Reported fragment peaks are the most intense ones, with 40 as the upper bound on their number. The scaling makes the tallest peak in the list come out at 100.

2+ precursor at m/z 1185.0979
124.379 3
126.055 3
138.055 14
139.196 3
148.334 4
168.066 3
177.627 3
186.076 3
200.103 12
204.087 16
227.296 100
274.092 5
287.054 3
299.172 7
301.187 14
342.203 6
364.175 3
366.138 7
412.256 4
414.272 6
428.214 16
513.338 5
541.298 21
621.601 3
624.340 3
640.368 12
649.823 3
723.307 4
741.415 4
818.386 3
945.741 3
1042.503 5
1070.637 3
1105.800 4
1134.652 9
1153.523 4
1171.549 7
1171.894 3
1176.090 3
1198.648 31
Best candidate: AQVEIVTDGEEPAEM(ox)IQVLGPK (0.90) / AQVEIVTDGEEP(ox)AEMIQVLGPK (0.10)
The doubt is over which residue is modified.
Mods: oxidation on M15
Calculated monoisotopic mass: 2368.1832 Da
Mass error: -0.8 ppm
Backbone bonds with an ion: 11 of 21
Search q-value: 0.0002
Protein match: Macrophage-capping protein (CAPG, P40121)
Residues: 206-227
Neutral mass: 2368.181 Da
Peak labels under the best match: 200.103 b2, 299.172 b3, 301.187 y3, 342.203 int VEI, 414.272 y4, 428.214 b4, 513.338 y5, 541.298 b5, 640.368 b6, 741.415 b7, 1042.503 b10, 1134.652 y11-CH4SO, 1171.549 b11, 1176.090 prec-H2O(2+), 1198.648 y11

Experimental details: The sample was obtained from Homo sapiens. Carotid endarterectomy specimens from symptomatic and asymptomatic patients were dissected into the maximally diseased plaque zone and adjacent marginal zones. Extracellular vesicles were isolated from each region and profiled by label-free proteomics alongside a subset of intact tissues. The aim is to see how the plaque vesicle proteome differs by symptom status and tissue region. The peptides result from digestion with trypsin. Instrument: Orbitrap Exploris 480; fragmentation: HCD.